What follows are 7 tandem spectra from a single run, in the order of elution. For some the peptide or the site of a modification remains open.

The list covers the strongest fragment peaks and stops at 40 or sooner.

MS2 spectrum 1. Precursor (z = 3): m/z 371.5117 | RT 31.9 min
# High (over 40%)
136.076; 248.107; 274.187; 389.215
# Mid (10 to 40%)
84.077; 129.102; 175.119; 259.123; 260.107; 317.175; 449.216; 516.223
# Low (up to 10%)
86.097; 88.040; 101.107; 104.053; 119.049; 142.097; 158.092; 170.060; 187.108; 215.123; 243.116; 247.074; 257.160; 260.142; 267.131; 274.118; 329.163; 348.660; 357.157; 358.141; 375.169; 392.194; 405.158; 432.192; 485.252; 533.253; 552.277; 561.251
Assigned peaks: 175.119 (y1) | 274.187 (y2) | 389.215 (y3) | 552.277 (y4) | 260.142 (b2) | 375.169 (b3) | 561.251 (b4) | 158.092 (y1-NH3) | 257.160 (y2-NH3) | 243.116 (b2-NH3) | 357.157 (b3-H2O) | 358.141 (b3-NH3) | 101.107 (a1) | 533.253 (a4) | 247.074 (internal MD) | 88.040 (imm(D)) | 104.053 (imm(M)) | 136.076 (imm(Y))
Match: KMDWYDVR
Probability: 0.99
Could also be: nothing close
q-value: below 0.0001 | Source protein: ATP-dependent 6-phosphofructokinase (SMACR_01314, A0A8S8ZWE2) | Position in protein: 115-122 | Organism: Sordaria macrospora | Order not shown by the fragments: K1-M2

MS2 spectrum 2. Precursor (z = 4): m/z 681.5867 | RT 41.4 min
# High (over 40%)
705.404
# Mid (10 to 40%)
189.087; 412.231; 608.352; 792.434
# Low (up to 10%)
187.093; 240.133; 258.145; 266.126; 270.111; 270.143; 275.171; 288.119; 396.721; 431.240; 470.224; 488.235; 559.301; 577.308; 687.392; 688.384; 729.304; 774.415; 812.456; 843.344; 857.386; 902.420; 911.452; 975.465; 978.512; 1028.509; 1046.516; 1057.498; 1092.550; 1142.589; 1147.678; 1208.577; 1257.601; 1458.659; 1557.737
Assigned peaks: 275.171 (y2) | 412.231 (y3) | 608.352 (y5) | 705.404 (y6) | 792.434 (y7) | 396.721 (y7 2+) | 978.512 (y8) | 1092.550 (y9) | 470.224 (y12 3+) | 189.087 (b2) | 258.145 (y2-NH3) | 688.384 (y6-NH3) | 902.420 (y16-NH3 2+) | 270.143 (b3-H2O) | 266.126 (internal HQ) | 288.119 (internal SAE) | 431.240 (internal PPVH) | 559.301 (internal PPVHQ)
Match: TSVSAESLKPVTDNSDNWSPPVHQK
Probability: 0.90
Could also be: nothing close
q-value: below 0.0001 | Source protein: cAMP-dependent protein kinase regulatory subunit (SMACR_03233, A0A8S9A2G6) | Position in protein: 88-112 | Organism: Sordaria macrospora | Order not shown by the fragments: T1-S2, V3-D13, N14-D16, P21-V22, Q24-K25

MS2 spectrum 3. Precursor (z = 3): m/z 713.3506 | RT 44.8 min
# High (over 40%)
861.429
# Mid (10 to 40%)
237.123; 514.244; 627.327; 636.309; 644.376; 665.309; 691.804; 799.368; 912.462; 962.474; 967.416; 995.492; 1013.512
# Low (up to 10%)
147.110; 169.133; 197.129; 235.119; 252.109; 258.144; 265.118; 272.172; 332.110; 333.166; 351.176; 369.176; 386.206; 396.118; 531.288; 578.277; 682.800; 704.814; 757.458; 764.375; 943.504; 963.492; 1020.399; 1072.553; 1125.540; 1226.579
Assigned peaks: 147.110 (y1) | 531.288 (y4) | 644.376 (y5) | 757.458 (y6) | 943.504 (y8) | 1072.553 (y9) | 235.119 (b2) | 636.309 (b7) | 967.416 (b10) | 258.144 (y2-NH3) | 386.206 (y3-NH3) | 332.110 (internal SED)
Match: HPTASAASEDVEDALLQQQK
Probability: 0.90
Could also be: nothing close
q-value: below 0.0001 | Source protein: Phosphatidylethanolamine N-methyltransferase (SMACR_03788, A0A8S9A0Q1) | Position in protein: 21-40 | Organism: Sordaria macrospora | Order not shown by the fragments: H1-P2, T3-A7, S8-D10, D13-A14

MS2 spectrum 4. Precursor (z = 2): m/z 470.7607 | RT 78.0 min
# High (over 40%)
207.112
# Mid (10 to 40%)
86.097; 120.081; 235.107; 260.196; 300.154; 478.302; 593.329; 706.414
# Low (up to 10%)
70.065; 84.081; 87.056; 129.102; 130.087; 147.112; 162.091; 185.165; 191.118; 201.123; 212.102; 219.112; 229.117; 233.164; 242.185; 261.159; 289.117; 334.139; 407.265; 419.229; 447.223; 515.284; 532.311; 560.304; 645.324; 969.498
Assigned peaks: 147.112 (y1) | 260.196 (y2) | 407.265 (y3) | 478.302 (y4) | 593.329 (y5) | 706.414 (y6) | 235.107 (b2) | 129.102 (y1-H2O) | 130.087 (y1-NH3) | 242.185 (y2-H2O) | 207.112 (a2) | 191.118 (internal AF-CO) | 201.123 (internal LD-CO) | 219.112 (internal AF) | 229.117 (internal LD) | 233.164 (internal FL-CO) | 261.159 (internal FL) | 300.154 (internal LDA) | 334.139 (internal DAF) | 447.223 (internal FLDA) | 84.081 (imm(K-NH3)) | 86.097 (imm(L/I)) | 120.081 (imm(F))
Match: SFLDAFLK
Probability: 0.99
Could also be: nothing close
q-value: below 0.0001 | Source protein: Xaa-Pro dipeptidyl-peptidase C-terminal domain-containing protein (SMACR_02688, A0A8S9A2I5) | Position in protein: 363-370 | Organism: Sordaria macrospora | Order not shown by the fragments: S1-F2

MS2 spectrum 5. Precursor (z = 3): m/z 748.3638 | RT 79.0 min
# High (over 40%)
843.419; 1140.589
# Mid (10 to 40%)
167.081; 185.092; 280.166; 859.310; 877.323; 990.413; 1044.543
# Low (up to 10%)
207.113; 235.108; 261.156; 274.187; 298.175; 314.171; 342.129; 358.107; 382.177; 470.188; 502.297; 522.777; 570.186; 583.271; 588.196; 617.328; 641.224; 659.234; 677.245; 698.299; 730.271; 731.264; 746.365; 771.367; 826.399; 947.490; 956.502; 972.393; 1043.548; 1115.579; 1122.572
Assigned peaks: 261.156 (y2) | 502.297 (y4) | 617.328 (y5) | 746.365 (y6) | 843.419 (y7) | 956.502 (y8) | 1043.548 (y9) | 1140.589 (y10) | 677.245 (b6) | 877.323 (b8) | 990.413 (b9) | 826.399 (y7-NH3) | 1122.572 (y10-H2O) | 358.107 (b3-H2O) | 588.196 (b5-H2O) | 659.234 (b6-H2O) | 730.271 (b7-H2O) | 859.310 (b8-H2O) | 972.393 (b9-H2O) | 167.081 (internal PS-H2O) | 185.092 (internal PS) | 280.166 (internal LPS-H2O) | 298.175 (internal LPS) | 314.171 (internal AEL) | 342.129 (internal PED) | 470.188 (internal PEDQ) | 583.271 (internal PEDQL)
Match: EDMETAAELLPSIPEDQLNK
Probability: 0.99
Could also be: nothing close
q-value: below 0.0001 | Source protein: Coatomer subunit beta' (SMACR_03013, A0A8S8ZFS9) | Position in protein: 603-622 | Organism: Sordaria macrospora | Order not shown by the fragments: E1-A6, A7-E8, Q17-L18, N19-K20
Likely co-fragmented peptide: SFFAPPLNFSDVR (2+, m/z 748.88): 235.108 (b2) | 274.187 (y2) | 382.177 (b3) | 947.490 (y8) | 1044.543 (y9) | 1115.579 (y10)

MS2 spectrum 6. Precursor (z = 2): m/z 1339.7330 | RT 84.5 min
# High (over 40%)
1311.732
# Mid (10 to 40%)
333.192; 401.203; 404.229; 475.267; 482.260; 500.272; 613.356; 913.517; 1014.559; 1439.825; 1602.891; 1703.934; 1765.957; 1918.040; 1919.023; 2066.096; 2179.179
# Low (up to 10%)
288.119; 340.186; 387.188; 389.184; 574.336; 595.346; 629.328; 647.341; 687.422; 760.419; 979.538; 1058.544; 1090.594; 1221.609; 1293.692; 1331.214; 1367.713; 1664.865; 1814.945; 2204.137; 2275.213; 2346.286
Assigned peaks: 333.192 (y2) | 404.229 (y3) | 475.267 (y4) | 574.336 (y5) | 687.422 (y6) | 913.517 (y8) | 1014.559 (y9) | 1311.732 (y12) | 1439.825 (y13) | 1602.891 (y14) | 1703.934 (y15) | 1919.023 (y17) | 2066.096 (y18) | 2179.179 (y19) | 401.203 (b4) | 500.272 (b5) | 613.356 (b6) | 760.419 (b7) | 1367.713 (b12) | 2275.213 (b21) | 482.260 (b5-H2O) | 595.346 (b6-H2O) | 1058.544 (b10-H2O) | 1221.609 (b11-H2O) | 1331.214 (parent-NH3 2+) | 288.119 (internal SEA) | 340.186 (internal PEL) | 387.188 (internal SEAV)
Match: LSEAVLFSQTYKPSLTPELVAAWK
Probability: 0.99
Could also be: nothing close
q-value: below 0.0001 | Source protein: Coatomer subunit beta' (SMACR_03013, A0A8S8ZFS9) | Position in protein: 753-776 | Organism: Sordaria macrospora | Order not shown by the fragments: L1-A4, S8-Q9, P13-L15, P17-E18, W23-K24

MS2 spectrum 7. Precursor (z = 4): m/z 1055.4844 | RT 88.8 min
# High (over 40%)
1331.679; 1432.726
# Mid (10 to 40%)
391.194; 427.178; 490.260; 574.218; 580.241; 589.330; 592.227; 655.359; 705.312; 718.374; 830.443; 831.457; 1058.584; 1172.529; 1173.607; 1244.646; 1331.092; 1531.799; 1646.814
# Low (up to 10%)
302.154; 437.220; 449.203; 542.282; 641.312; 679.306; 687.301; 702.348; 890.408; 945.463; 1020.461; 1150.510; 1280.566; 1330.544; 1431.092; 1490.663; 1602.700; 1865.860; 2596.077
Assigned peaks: 702.348 (y6) | 830.443 (y7) | 945.463 (y8) | 1173.607 (y10) | 1490.663 (y13) | 1330.544 (y23 2+) | 592.227 (b5) | 705.312 (b6) | 427.178 (b4-H2O) | 574.218 (b5-H2O) | 641.312 (b6-CH4SO) | 687.301 (b6-H2O) | 542.282 (internal PTITE) | 655.359 (internal PTITEI)
Match: DDLTM(+15.99)LPTITEIVTPHLDM(+15.99)SNDEDAMDLDDKANINDR
Probability: 0.35
Could also be: DDLTM(+15.99)LPTITEIVTPHLDMSNDEDAM(+15.99)DLDDKANINDR, probability 0.20
Likely co-fragmented peptide: MLGYDVTSADNILEVVDTR (2+, m/z 1056.02): 391.194 (y3) | 490.260 (y4) | 580.241 (b5) | 589.330 (y5) | 679.306 (b6) | 831.457 (y7) | 1058.584 (y9) | 1244.646 (y11) | 1331.679 (y12) | 1432.726 (y13) | 1646.814 (y15)

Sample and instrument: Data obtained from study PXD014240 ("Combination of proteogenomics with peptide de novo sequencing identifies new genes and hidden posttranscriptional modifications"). The analysed material came from Sordaria macrospora. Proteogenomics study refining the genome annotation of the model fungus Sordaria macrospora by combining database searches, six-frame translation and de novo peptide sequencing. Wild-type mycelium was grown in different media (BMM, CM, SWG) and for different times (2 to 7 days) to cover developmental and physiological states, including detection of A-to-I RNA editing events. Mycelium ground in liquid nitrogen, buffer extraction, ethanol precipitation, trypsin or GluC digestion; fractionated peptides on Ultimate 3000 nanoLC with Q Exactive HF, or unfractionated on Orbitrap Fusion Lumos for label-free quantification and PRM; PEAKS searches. Sample conditions: strain: R19027 (wild type); genotype: wild type; genome: PRJNA391581; material: mycelium; time: 7 days; medium: BMM liquid medium; method: trypsin digestion, pH 8. The digest was prepared with trypsin.